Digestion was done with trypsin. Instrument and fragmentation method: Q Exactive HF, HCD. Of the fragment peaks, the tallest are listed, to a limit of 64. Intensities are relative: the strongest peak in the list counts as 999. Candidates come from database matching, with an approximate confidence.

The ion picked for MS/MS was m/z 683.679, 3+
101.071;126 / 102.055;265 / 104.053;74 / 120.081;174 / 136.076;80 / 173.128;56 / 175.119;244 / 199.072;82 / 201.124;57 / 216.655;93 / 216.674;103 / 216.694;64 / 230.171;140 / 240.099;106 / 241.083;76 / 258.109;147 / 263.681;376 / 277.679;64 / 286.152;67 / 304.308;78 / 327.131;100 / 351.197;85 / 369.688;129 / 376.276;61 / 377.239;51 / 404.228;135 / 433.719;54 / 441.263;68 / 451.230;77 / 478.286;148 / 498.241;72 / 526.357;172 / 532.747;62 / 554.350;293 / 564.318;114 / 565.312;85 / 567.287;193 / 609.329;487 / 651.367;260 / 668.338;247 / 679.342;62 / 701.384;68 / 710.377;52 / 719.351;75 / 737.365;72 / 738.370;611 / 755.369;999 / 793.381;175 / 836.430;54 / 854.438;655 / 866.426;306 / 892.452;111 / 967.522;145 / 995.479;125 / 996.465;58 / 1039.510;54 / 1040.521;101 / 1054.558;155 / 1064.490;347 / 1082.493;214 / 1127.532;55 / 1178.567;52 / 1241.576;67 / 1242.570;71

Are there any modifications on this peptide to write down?
Yes, this peptide has a TMT 6/10/11-plex tag on the N-terminus.

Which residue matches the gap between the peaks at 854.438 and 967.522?
A gap of 113.084 fits leucine or isoleucine (L/I), residue mass 113.084.

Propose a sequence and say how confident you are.
[+229.1629]-FTMEQESLVSTYTQR, secure

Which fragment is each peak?
175.119 y1 +R | 404.228 y3 +TQ | 567.287 y4 +Y | 668.338 y5 +T | 755.369 y6 +S | 854.438 y7 +V | 967.522 y8 +L | 1054.558 y9 +S | 377.239 b1 +[+229.1629]-F | 478.286 b2 +T | 609.329 b3 +M | 738.370 b4 +E | 866.426 b5 +Q | 995.479 b6 +E | 286.152 y2-NH3 | 737.365 y6-H2O | 836.430 y7-H2O | 1064.490 b7-H2O | 1178.567 b8-NH3 | 710.377 a4 | 173.128 internal SL-CO | 201.124 internal SL | 240.099 internal EQ-H2O | 258.109 internal EQ | 101.071 immonium Q | 102.055 immonium E | 104.053 immonium M | 120.081 immonium F | 136.076 immonium Y | 230.171 cleaved tag